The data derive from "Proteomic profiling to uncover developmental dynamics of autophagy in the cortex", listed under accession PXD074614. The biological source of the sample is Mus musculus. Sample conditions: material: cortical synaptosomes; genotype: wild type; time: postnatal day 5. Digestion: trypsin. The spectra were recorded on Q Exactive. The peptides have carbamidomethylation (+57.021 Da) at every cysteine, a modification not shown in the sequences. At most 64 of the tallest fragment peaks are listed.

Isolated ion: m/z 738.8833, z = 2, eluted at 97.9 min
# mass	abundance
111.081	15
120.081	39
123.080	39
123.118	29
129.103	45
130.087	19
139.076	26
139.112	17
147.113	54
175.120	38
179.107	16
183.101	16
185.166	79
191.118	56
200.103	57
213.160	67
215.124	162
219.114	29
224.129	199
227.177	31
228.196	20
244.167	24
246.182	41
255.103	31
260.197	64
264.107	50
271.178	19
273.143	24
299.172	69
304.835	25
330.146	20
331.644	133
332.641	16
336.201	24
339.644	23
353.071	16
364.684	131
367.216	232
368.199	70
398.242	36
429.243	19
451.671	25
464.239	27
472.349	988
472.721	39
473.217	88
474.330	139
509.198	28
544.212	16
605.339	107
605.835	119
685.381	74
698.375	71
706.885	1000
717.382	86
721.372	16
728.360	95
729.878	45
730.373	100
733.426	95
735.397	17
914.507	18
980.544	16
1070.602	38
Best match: [Carbamyl]-GVVVATGDRTVM[Oxidation]GR
Confidence: 35%
Other candidates: none found
Precursor neutral mass: 1475.752 Da
Explained peaks:
175.120 → y(1)
200.103 → b(2)
271.178 → a(3)
299.172 → b(3)
398.242 → b(4)
706.885 → prec-CH4SO 2+
717.382 → y(6)-H2O
729.878 → prec-H2O 2+
730.373 → prec-NH3 2+
735.397 → y(6)